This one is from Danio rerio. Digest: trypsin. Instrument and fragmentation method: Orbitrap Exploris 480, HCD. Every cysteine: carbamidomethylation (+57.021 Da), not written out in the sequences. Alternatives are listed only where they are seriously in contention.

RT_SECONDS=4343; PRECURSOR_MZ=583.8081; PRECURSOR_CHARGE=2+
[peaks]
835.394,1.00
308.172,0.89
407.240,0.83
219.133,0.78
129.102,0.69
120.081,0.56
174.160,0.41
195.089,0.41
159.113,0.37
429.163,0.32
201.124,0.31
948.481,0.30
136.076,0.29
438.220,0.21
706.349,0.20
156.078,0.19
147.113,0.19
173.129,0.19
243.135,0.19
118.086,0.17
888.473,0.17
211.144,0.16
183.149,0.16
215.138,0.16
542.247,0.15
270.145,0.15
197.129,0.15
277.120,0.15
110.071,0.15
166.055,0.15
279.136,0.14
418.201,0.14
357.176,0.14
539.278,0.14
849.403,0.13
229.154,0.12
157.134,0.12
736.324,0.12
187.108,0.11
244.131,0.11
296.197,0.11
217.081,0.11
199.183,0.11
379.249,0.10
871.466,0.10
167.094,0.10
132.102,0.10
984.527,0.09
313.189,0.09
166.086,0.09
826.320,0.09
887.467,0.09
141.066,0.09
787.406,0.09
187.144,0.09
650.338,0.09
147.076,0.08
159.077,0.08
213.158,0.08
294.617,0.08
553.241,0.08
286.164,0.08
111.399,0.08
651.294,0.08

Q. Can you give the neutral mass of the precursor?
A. The expression (m/z − 1.00728) × 2 evaluates to 1165.602 Da.

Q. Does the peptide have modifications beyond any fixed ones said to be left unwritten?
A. None to report.

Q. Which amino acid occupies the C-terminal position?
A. V, valine.

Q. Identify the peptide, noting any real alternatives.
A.
1. GHLVPSDEITV [confident]

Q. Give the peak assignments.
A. {"y1 +V": 118.086, "y2 +T": 219.133, "b2 +GH": 195.089, "b3 +L": 308.172, "b4 +V": 407.240, "b7 +PSD": 706.349, "b8 +E": 835.394, "b8²⁺": 418.201, "b9 +I": 948.481, "y2-H2O": 201.124, "a2": 167.094, "a4": 379.249, "internal PSDE": 429.163, "internal PSDEI": 542.247, "immonium H": 110.071}

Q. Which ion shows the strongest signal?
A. The ion at m/z 835.394 is b8, corresponding to the first 8 residues (GHLVPSDE), charge 1+.

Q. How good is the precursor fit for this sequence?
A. We calculate m/z 583.8062, so the error is +3.2 ppm.

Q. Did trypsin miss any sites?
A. Count: 0.

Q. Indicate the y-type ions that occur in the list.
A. y1 and y2.